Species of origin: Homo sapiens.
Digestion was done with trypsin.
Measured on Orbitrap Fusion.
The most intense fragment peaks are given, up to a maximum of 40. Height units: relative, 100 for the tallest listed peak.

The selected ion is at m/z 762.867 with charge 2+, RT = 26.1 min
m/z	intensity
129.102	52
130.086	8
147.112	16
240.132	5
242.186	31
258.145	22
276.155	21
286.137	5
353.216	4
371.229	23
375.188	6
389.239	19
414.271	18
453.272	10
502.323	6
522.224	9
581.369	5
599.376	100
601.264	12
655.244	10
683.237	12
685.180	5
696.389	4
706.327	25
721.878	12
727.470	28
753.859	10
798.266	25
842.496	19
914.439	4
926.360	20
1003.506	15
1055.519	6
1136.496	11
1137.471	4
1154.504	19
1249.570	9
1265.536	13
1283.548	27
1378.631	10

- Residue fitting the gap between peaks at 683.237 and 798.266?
  The gap is 115.029, which matches aspartate (D), residue mass 115.027.

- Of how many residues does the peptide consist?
  It contains 12 residues.

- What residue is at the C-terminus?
  That is lysine (K).

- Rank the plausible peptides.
  LKEC(triox)C(cm)DKPLLEK [0.90]

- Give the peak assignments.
  * 599.376 = y5
* 129.102 = y1-H2O
* 242.186 = b2
* 727.470 = y6
* 1283.548 = y10
* 798.266 = b6
* 706.327 = y11²⁺
* 371.229 = b3
* 258.145 = y2-H2O
* 276.155 = y2
* 926.360 = b7
* 389.239 = y3
* 842.496 = y7
* 1154.504 = y9
* 147.112 = y1
* 1003.506 = y8
* 1265.536 = y10-H2O
* 683.237 = b5
* 1136.496 = b9
* 453.272 = int(PLLE)
* 753.859 = precursor-H2O²⁺
* 1378.631 = b11
* 655.244 = a5
* 1249.570 = b10
* 522.224 = b4
* 130.086 = y1-NH3
* 502.323 = y4
* 581.369 = y5-H2O
* 1137.471 = y9-NH3
* 353.216 = b3-H2O

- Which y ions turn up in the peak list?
  y1, y2, y3, y4, y5, y6, y7, y8, y9, y10 and y11.

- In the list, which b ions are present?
  b2, b3, b4, b5, b6, b7, b9, b10 and b11.

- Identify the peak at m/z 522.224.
  Assignment for m/z 522.224: b4, i.e. the first 4 residues (LKEC), charge 1+.

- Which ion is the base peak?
  m/z 599.376, ion y5, the last 5 residues (PLLEK), charge 1+.